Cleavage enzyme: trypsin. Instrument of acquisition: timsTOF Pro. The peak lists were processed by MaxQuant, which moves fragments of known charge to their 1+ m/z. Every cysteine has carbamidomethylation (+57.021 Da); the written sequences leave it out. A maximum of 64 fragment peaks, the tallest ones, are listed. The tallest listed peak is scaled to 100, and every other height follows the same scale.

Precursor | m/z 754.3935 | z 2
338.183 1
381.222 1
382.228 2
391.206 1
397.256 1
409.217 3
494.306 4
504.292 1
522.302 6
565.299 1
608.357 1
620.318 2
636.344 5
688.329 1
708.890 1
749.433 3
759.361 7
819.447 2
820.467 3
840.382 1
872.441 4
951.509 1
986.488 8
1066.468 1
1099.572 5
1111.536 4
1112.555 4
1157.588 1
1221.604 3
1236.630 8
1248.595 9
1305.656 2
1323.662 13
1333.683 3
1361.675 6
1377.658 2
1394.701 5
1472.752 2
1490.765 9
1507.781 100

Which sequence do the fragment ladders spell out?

Taking the precursor at m/z 754.3935 with its charge of 2+, we get a neutral mass of 1506.772 Da.

y ions read from the C-terminal end; the starting point is water plus a proton (19.018):
y? 397.256: +378.238 = an unresolved gap
y? 688.329: +291.073 = a mass that would fit C(+57.02) + M
y? 759.361: +71.032 = A
y? 872.441: +113.080 = L/I
y? 986.488: +114.047 = N
y? 1099.572: +113.084 = L/I
y? 1236.630: +137.058 = H
y? 1323.662: +87.032 = S
y? 1394.701: +71.039 = A
Subtract the last y ion from the whole peptide (MH+): 113.08 = L/I

b series, N-terminal end first, starting from the mass of a proton (1.007):
b? 409.217: +408.210 = an unresolved gap
b? 522.302: +113.085 = L/I
b? 636.344: +114.042 = N
b? 749.433: +113.089 = L/I
b? 820.467: +71.034 = A
b? 951.509: +131.042 = M
b? 1111.536: +160.027 = C(+57.02)
b? 1248.595: +137.059 = H
b? 1361.675: +113.080 = L/I
Last b -> MH+ - H2O (whole peptide): 128.09 = K

The match is the peptide LASHLNLAMCHLK. Its calculated mass is 1506.780 Da. The steps do not tell L from I, so the letters chosen there are not shown by the ladders.

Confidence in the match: 0.99
Assignments:
m/z 338.183: int. SHL
m/z 381.222: a4+
m/z 391.206: b4-H2O+
m/z 397.256: y3+
m/z 409.217: b4+
m/z 494.306: a5+
m/z 504.292: b5-H2O+
m/z 522.302: b5+
m/z 636.344: b6+
m/z 688.329: y5+
m/z 749.433: b7+
m/z 759.361: y6+
m/z 820.467: b8+
m/z 872.441: y7+
m/z 951.509: b9+
m/z 986.488: y8+
m/z 1099.572: y9+
m/z 1111.536: b10+
m/z 1236.630: y10+
m/z 1248.595: b11+
m/z 1305.656: y11-H2O+
m/z 1323.662: y11+
m/z 1333.683: a12+
m/z 1361.675: b12+
m/z 1394.701: y12+
m/z 1507.781: parent+